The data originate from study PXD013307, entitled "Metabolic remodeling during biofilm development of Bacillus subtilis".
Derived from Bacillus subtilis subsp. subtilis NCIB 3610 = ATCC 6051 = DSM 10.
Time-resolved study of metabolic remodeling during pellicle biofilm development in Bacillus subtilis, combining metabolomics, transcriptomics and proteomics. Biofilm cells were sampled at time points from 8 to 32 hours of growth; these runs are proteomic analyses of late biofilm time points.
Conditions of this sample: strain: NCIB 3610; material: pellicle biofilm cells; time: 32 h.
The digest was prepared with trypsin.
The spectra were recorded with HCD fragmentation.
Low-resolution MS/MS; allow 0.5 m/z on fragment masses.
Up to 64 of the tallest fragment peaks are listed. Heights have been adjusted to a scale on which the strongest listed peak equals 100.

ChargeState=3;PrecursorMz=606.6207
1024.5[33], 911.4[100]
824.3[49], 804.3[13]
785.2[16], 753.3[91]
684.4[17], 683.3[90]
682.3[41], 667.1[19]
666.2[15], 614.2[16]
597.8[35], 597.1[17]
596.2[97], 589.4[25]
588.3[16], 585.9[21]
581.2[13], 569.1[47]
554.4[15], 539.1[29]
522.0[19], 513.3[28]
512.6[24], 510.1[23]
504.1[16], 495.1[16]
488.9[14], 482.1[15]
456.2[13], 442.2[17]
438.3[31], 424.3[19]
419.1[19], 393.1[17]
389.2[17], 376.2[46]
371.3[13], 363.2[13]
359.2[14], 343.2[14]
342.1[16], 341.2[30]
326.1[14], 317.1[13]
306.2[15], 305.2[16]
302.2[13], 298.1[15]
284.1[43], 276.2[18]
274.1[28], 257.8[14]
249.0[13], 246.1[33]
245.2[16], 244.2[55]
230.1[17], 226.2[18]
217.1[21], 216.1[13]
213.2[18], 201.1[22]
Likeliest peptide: KVISWYDNESGYSNR (99%)
Mods: none
Precursor mass error: +1.2 ppm
Share of listed intensity explained: 22%
Protein match: Glyceraldehyde-3-phosphate dehydrogenase 1 (gapA, P09124)
Species: Bacillus subtilis
Neutral mass: 1816.840 Da
Order taken from the database: K1-I3, S4-Y6, D7-E9, S13-R15
Assigned peaks:
1024.5[33] = ?, 911.4[100] = ?
824.3[49] = ?, 804.3[13] = ?
785.2[16] = ?, 753.3[91] = ?
684.4[17] = y6 iso1, 683.3[90] = y6
682.3[41] = ?, 667.1[19] = ?
666.2[15] = y6-NH3, 614.2[16] = ?
597.8[35] = ?, 597.1[17] = y5 iso1
596.2[97] = y5, 589.4[25] = ?
588.3[16] = ?, 585.9[21] = ?
581.2[13] = ?, 569.1[47] = ?
554.4[15] = ?, 539.1[29] = y4
522.0[19] = ?, 513.3[28] = ?
512.6[24] = ?, 510.1[23] = ?
504.1[16] = ?, 495.1[16] = ?
488.9[14] = ?, 482.1[15] = ?
456.2[13] = ?, 442.2[17] = ?
438.3[31] = ?, 424.3[19] = ?
419.1[19] = ?, 393.1[17] = ?
389.2[17] = b6^2, 376.2[46] = y3
371.3[13] = ?, 363.2[13] = ?
359.2[14] = ?, 343.2[14] = ?
342.1[16] = ?, 341.2[30] = b3
326.1[14] = ?, 317.1[13] = ?
306.2[15] = ?, 305.2[16] = ?
302.2[13] = ?, 298.1[15] = ?
284.1[43] = ?, 276.2[18] = ?
274.1[28] = ?, 257.8[14] = ?
249.0[13] = ?, 246.1[33] = ?
245.2[16] = ?, 244.2[55] = ?
230.1[17] = ?, 226.2[18] = ?
217.1[21] = ?, 216.1[13] = ?
213.2[18] = ?, 201.1[22] = ?